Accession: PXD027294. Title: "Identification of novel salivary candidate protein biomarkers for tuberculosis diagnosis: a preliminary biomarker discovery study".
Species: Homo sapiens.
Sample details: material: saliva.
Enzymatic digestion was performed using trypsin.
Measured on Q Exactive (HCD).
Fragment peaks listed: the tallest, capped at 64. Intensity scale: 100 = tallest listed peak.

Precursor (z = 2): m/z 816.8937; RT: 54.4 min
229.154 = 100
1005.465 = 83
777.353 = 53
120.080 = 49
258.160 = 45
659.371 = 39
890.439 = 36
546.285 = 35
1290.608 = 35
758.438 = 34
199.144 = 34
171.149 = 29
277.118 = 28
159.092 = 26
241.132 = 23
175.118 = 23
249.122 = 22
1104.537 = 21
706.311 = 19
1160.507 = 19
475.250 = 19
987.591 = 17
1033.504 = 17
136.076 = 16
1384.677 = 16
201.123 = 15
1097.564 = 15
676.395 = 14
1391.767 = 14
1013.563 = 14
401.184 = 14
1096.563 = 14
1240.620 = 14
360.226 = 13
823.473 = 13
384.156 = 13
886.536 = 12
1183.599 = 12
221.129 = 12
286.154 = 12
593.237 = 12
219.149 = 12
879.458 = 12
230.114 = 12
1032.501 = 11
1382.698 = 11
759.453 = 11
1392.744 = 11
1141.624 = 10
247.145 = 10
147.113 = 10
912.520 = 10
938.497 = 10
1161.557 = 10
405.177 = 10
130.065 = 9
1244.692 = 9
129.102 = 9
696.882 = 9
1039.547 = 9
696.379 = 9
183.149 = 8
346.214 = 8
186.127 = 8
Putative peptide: WRWVDIALEC[Carbamidomethyl]ER [90%]
PTMs: carbamidomethylation on C10
Calculated mass: 1631.7878 Da
Bond coverage: 8 of 11
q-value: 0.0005
Measured neutral mass: 1631.773 Da
Specificity: one end was not made by the enzyme
Explained peaks:
y1+ 175.118
y4+ 593.237
y5+ 706.311
y6+ 777.353
y7+ 890.439
y8+ 1005.465
y9+ 1104.537
y10+ 1290.608
y2-H2O+ 286.154
int(WVD) 401.184
W immonium 159.092